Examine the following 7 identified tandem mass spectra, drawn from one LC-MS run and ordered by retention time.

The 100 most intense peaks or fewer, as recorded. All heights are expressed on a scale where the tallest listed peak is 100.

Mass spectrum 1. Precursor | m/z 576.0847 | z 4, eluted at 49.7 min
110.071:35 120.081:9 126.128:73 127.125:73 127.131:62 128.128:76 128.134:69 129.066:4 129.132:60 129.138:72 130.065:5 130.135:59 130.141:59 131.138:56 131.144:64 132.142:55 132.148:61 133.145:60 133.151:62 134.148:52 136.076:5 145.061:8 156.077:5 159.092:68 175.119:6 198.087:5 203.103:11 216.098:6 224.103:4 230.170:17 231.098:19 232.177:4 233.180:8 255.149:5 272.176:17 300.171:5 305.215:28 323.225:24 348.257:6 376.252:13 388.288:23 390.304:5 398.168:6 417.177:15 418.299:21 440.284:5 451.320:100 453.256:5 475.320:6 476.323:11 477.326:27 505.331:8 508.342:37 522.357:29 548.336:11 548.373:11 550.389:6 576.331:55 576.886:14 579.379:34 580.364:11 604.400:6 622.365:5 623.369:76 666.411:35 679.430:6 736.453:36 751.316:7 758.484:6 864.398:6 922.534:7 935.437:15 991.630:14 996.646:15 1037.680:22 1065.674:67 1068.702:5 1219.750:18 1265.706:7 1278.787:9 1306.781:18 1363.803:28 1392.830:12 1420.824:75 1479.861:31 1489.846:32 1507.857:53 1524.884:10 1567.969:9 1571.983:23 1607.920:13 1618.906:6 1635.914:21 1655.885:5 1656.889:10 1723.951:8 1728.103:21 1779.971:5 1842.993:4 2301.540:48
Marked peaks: 126.128 tag reporter, 127.125 tag reporter, 127.131 tag reporter, 128.128 tag reporter, 128.134 tag reporter, 129.132 tag reporter, 129.138 tag reporter, 130.135 tag reporter, 130.141 tag reporter, 131.138 tag reporter, 131.144 tag reporter, 132.142 tag reporter, 132.148 tag reporter, 133.145 tag reporter, 133.151 tag reporter, 134.148 tag reporter, 198.087 int SGA-H2O, 216.098 int SGA, 305.215 intact tag, 390.304 a1, 418.299 b1, 451.320 y1, 505.331 y2-NH3, 522.357 y2, 579.379 y3, 666.411 y4, 758.484 b4, 1037.680 a7, 1065.674 b7, 1219.750 b9, 1278.787 a10, 1306.781 b10, 1363.803 b11, 1392.830 a12, 1420.824 b12, 1479.861 a13, 1489.846 b13-H2O, 1507.857 b13, 1607.920 a14, 1635.914 b14, 1779.971 b16
Assignment: (tmtpro)-LPSRPPLPGSGGSQSGAK(tmtpro)
Conf.: 0.99
Modifications: a TMTpro tag on the N-terminus and a TMTpro tag on K18; Molecular formula: C88[13C]14H171N25[15N]4O30; Species: Rattus norvegicus

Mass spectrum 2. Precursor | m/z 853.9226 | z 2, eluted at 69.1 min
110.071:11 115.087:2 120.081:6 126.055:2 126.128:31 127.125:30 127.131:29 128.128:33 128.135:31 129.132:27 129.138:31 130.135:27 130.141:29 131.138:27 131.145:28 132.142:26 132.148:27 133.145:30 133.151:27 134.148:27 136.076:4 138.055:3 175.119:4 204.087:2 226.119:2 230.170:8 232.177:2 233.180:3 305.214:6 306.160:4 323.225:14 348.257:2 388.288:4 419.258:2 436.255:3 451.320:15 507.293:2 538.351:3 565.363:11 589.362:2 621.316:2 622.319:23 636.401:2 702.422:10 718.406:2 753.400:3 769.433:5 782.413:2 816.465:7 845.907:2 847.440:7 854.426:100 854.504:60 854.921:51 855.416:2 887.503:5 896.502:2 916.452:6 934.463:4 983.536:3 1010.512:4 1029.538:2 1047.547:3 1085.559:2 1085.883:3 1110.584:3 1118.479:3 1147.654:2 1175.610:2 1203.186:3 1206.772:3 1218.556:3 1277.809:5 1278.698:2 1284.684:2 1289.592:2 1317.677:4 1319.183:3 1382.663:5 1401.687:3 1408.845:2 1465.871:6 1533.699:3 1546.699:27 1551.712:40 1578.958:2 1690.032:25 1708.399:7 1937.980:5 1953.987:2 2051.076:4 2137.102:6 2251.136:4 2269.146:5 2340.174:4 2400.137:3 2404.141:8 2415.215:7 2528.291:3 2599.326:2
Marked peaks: 126.128 tag reporter, 127.125 tag reporter, 127.131 tag reporter, 128.128 tag reporter, 128.135 tag reporter, 129.132 tag reporter, 129.138 tag reporter, 130.135 tag reporter, 130.141 tag reporter, 131.138 tag reporter, 131.145 tag reporter, 132.142 tag reporter, 132.148 tag reporter, 133.145 tag reporter, 133.151 tag reporter, 134.148 tag reporter, 136.076 Imm-Y, 175.119 y1, 305.214 intact tag, 306.160 y2, 419.258 b1, 589.362 b3, 718.406 b4, 1010.512 b6, 1118.479 y8, 1401.687 b9
Assignment: (tmtpro)-NAVEEYVYEMR
Conf.: 0.90
Modifications: a TMTpro tag on the N-terminus; Molecular formula: C69[13C]7H116N16[15N]2O24S; Species: Rattus norvegicus

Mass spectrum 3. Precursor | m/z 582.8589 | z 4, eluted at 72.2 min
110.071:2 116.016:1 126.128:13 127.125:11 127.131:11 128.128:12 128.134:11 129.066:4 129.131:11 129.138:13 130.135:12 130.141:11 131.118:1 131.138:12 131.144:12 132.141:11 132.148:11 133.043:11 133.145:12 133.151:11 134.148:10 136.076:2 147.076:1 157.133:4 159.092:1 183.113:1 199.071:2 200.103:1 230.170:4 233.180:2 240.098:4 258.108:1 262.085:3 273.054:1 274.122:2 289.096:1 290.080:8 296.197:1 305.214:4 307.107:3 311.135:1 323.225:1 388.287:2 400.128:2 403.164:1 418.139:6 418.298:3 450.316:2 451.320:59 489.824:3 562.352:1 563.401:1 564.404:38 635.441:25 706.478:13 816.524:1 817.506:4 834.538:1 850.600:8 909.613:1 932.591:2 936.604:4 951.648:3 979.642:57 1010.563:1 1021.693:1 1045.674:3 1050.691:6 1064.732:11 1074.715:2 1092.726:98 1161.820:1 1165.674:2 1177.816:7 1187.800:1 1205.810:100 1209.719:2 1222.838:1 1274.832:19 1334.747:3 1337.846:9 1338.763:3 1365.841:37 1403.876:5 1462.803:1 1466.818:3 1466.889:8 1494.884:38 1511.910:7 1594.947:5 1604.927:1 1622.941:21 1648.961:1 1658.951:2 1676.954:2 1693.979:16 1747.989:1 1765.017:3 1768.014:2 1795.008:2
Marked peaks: 126.128 tag reporter, 127.125 tag reporter, 127.131 tag reporter, 128.128 tag reporter, 128.134 tag reporter, 129.131 tag reporter, 129.138 tag reporter, 130.135 tag reporter, 130.141 tag reporter, 131.138 tag reporter, 131.144 tag reporter, 132.141 tag reporter, 132.148 tag reporter, 133.043 Imm-C(cam), 133.145 tag reporter, 133.151 tag reporter, 134.148 tag reporter, 200.103 int QA, 240.098 int EQ-H2O, 258.108 int EQ, 262.085 int C(cam)E-CO, 274.122 int IC(cam), 290.080 int C(cam)E, 305.214 intact tag, 400.128 int C(cam)EQ-H2O, 403.164 int IC(cam)E, 418.139 int C(cam)EQ, 418.298 b1, 451.320 y1, 562.352 int K(tmtpro)E, 564.404 y2, 635.441 y3, 706.478 y4, 817.506 y5-NH3, 834.538 y5, 850.600 b2, 951.648 a3, 979.642 b3, 1064.732 a4, 1074.715 b4-H2O, 1092.726 b4, 1177.816 a5, 1187.800 b5-H2O, 1205.810 b5, 1337.846 a6, 1365.841 b6, 1466.889 a7, 1494.884 b7, 1594.947 a8, 1604.927 b8-H2O, 1622.941 b8, 1676.954 b9-NH3, 1693.979 b9, 1747.989 b10-NH3, 1765.017 b10
Assignment: (tmtpro)-LK(tmtpro)EIIC(cam)EQAAIK(tmtpro)
Conf.: 0.99
Modifications: a TMTpro tag on the N-terminus, a TMTpro tag on K2, carbamidomethylation on C6 and a TMTpro tag on K12; Molecular formula: C86[13C]21H185N19[15N]6O28S; Species: Rattus norvegicus

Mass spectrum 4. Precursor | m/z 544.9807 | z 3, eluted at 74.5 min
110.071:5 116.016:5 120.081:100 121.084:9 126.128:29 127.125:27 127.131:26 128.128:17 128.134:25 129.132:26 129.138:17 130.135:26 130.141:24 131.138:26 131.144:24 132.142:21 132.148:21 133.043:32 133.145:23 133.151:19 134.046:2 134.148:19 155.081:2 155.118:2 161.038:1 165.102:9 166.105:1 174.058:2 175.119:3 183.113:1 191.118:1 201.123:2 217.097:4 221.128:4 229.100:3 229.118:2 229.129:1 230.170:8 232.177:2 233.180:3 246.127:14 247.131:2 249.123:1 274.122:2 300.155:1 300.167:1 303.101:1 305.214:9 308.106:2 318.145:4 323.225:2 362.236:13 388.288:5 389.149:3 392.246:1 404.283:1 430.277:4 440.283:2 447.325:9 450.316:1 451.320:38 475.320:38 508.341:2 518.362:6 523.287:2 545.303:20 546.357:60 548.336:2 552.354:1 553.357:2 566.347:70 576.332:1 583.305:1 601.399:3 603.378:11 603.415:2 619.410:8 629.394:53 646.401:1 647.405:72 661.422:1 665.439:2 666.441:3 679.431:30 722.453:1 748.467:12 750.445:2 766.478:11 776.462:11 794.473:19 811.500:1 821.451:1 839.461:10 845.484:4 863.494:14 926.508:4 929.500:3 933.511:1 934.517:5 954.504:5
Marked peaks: 120.081 Imm-F, 121.084 Imm-F isotope, 126.128 tag reporter, 127.125 tag reporter, 127.131 tag reporter, 128.128 tag reporter, 128.134 tag reporter, 129.132 tag reporter, 129.138 tag reporter, 130.135 tag reporter, 130.141 tag reporter, 131.138 tag reporter, 131.144 tag reporter, 132.142 tag reporter, 132.148 tag reporter, 133.043 Imm-C(cam), 133.145 tag reporter, 133.151 tag reporter, 134.046 Imm-C(cam) isotope, 134.148 tag reporter, 201.123 int LD-CO, 221.128 int TF-CO, 229.118 int LD, 246.127 int C(cam)L-CO, 247.131 int C(cam)L-CO isotope, 249.123 int TF, 274.122 int C(cam)L, 305.214 intact tag, 308.106 int FC(cam), 362.236 b1, 389.149 int C(cam)LD, 447.325 a2, 451.320 y1, 475.320 b2, 518.362 a3, 548.336 y2-H2O, 566.347 y2, 619.410 a4, 629.394 b4-H2O, 647.405 b4, 661.422 y3-H2O, 679.431 y3, 766.478 a5, 776.462 b5-H2O, 794.473 b5, 821.451 y4-H2O, 839.461 y4, 926.508 a6, 954.504 b6
Assignment: (tmtpro)-GLATFC(cam)LDK(tmtpro)
Conf.: 0.99
Modifications: a TMTpro tag on the N-terminus, carbamidomethylation on C6 and a TMTpro tag on K9; Molecular formula: C61[13C]14H123N13[15N]4O20S

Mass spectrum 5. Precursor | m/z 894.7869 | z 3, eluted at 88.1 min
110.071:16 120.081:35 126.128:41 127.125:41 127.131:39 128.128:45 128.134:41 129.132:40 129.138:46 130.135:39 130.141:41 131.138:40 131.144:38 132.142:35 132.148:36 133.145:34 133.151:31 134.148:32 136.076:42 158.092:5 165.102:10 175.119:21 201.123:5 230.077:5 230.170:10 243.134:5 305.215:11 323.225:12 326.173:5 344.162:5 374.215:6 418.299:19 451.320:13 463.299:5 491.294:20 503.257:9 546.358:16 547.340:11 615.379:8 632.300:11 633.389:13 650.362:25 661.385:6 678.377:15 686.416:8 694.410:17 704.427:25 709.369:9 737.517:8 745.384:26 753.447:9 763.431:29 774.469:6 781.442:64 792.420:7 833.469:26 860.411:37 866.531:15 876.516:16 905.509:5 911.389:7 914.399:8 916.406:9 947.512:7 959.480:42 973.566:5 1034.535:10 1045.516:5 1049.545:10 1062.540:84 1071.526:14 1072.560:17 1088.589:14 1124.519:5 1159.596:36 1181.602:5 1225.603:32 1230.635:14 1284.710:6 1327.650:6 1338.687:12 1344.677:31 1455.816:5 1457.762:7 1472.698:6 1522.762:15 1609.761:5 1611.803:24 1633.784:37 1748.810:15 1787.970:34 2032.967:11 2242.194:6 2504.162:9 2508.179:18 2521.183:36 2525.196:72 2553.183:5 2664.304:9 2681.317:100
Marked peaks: 126.128 tag reporter, 127.125 tag reporter, 127.131 tag reporter, 128.128 tag reporter, 128.134 tag reporter, 129.132 tag reporter, 129.138 tag reporter, 130.135 tag reporter, 130.141 tag reporter, 131.138 tag reporter, 131.144 tag reporter, 132.142 tag reporter, 132.148 tag reporter, 133.145 tag reporter, 133.151 tag reporter, 134.148 tag reporter, 136.076 Imm-Y, 158.092 y1-NH3, 175.119 y1, 305.215 intact tag, 374.215 y3, 418.299 b1, 503.257 y4, 546.358 b2, 615.379 b3-H2O, 632.300 y5, 633.389 b3, 686.416 b4-H2O, 704.427 b4, 745.384 y6, 833.469 b5, 860.411 y7, 947.512 b6, 959.480 y8, 1045.516 b7-NH3, 1062.540 b7, 1072.560 y9, 1124.519 y20-NH3(2+), 1159.596 y10, 1225.603 b8, 1230.635 y11, 1327.650 y12-NH3, 1338.687 b9, 1344.677 y12, 1457.762 y13
Assignment: (tmtpro)-LQSAENDYINASLVDIEEAQR
Conf.: 0.99
Modifications: a TMTpro tag on the N-terminus; Molecular formula: C108[13C]7H185N29[15N]2O42; Species: Rattus norvegicus

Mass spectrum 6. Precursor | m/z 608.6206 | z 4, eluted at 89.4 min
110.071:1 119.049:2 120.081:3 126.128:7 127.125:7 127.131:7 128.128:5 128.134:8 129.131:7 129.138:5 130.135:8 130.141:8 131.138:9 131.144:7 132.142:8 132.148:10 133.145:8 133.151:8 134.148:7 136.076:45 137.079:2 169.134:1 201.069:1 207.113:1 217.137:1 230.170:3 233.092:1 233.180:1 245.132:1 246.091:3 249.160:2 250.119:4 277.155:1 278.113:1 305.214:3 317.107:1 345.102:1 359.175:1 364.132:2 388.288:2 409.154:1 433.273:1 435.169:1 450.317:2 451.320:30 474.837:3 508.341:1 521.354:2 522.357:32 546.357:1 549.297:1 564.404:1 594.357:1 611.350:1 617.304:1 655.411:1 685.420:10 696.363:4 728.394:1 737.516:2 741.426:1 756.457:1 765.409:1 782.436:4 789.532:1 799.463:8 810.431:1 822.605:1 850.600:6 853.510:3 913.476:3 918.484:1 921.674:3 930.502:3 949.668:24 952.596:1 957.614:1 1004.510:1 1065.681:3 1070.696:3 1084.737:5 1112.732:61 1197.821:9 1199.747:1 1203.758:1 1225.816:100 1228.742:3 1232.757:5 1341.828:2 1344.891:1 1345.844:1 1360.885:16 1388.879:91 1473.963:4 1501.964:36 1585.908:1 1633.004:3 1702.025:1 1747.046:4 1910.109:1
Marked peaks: 126.128 tag reporter, 127.125 tag reporter, 127.131 tag reporter, 128.128 tag reporter, 128.134 tag reporter, 129.131 tag reporter, 129.138 tag reporter, 130.135 tag reporter, 130.141 tag reporter, 131.138 tag reporter, 131.144 tag reporter, 132.142 tag reporter, 132.148 tag reporter, 133.145 tag reporter, 133.151 tag reporter, 134.148 tag reporter, 136.076 Imm-Y, 137.079 Imm-Y isotope, 217.137 int LM-CO, 245.132 int LM, 246.091 int MN, 249.160 int YL-CO, 250.119 int NY-CO, 277.155 int YL, 278.113 int NY, 305.214 intact tag, 359.175 int LMN, 409.154 int MNY, 451.320 y1, 522.357 y2, 685.420 y3, 737.516 b1, 782.436 y4-NH3, 799.463 y4, 822.605 a2, 850.600 b2, 913.476 y5-NH3, 921.674 a3, 930.502 y5, 949.668 b3, 1084.737 a4, 1112.732 b4, 1197.821 a5, 1225.816 b5, 1360.885 a6, 1388.879 b6, 1473.963 a7, 1501.964 b7, 1633.004 b8, 1747.046 b9, 1910.109 b10
Assignment: (tmtpro)-K(tmtpro)LVYLYLMNYAK(tmtpro)
Conf.: 0.99
Modifications: a TMTpro tag on the N-terminus, a TMTpro tag on K1 and a TMTpro tag on K12; Molecular formula: C98[13C]21H190N18[15N]6O26S

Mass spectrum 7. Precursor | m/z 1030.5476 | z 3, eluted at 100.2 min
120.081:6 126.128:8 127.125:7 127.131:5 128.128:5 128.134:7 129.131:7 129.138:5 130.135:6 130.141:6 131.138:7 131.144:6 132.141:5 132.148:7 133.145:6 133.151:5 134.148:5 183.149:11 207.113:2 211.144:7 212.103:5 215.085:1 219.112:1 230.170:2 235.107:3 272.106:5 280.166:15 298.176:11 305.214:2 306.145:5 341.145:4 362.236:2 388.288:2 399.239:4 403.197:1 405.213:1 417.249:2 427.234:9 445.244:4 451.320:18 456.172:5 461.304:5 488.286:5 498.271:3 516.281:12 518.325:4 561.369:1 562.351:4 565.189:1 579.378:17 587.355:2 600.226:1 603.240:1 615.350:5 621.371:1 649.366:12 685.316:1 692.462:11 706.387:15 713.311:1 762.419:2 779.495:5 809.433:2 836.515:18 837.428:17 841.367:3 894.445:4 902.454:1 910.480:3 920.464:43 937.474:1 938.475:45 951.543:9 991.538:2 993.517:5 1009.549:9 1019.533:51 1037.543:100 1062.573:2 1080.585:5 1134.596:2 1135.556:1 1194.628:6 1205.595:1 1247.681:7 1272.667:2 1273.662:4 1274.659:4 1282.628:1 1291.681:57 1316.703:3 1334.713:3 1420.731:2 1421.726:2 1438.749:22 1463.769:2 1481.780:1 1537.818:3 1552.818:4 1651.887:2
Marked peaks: 120.081 Imm-F, 126.128 tag reporter, 127.125 tag reporter, 127.131 tag reporter, 128.128 tag reporter, 128.134 tag reporter, 129.131 tag reporter, 129.138 tag reporter, 130.135 tag reporter, 130.141 tag reporter, 131.138 tag reporter, 131.144 tag reporter, 132.141 tag reporter, 132.148 tag reporter, 133.145 tag reporter, 133.151 tag reporter, 134.148 tag reporter, 183.149 int PI-CO, 207.113 int SF-CO, 211.144 int PI, 212.103 int PN, 219.112 int FA, 235.107 int SF, 280.166 int TVP-H2O, 298.176 int TVP, 305.214 intact tag, 306.145 int SFA, 341.145 int PNE, 362.236 b1, 405.213 int SFAV, 445.244 int PISF, 451.320 y1, 456.172 int PNED, 461.304 b2, 516.281 int PISFA, 518.325 b3, 561.369 y2-H2O, 562.351 y2-NH3, 579.378 y2, 600.226 int PNEDGS, 615.350 int PISFAV, 621.371 a4, 649.366 b4, 692.462 y3, 706.387 b5, 779.495 y4, 809.433 a6, 836.515 y5, 837.428 b6, 910.480 a7, 920.464 b7-H2O, 938.475 b7, 951.543 y6, 1009.549 a8, 1019.533 b8-H2O, 1037.543 b8, 1062.573 y7-H2O, 1080.585 y7, 1134.596 b9, 1194.628 y8, 1247.681 b10, 1273.662 y9-H2O, 1274.659 y9-H2O isotope, 1291.681 y9, 1316.703 b11-H2O, 1334.713 b11, 1420.731 y10-H2O, 1421.726 y10-H2O isotope, 1438.749 y10, 1463.769 b12-H2O, 1481.780 b12, 1537.818 y11, 1552.818 b13, 1651.887 b14
Assignment: (tmtpro)-GVGMGMTVPISFAVFPNEDGSLQK(tmtpro)
Conf.: 0.99
Modifications: a TMTpro tag on the N-terminus and a TMTpro tag on K24; Molecular formula: C126[13C]14H223N29[15N]4O40S2; Species: Rattus norvegicus

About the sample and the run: Origin (species): Rattus norvegicus. Sample conditions: material: hippocampus; time: young adult (8 weeks old at start); tmt mix: ethanol gavage and water gavage rats; fraction: 14. Digestion protease: trypsin. Instrument = Q Exactive HF.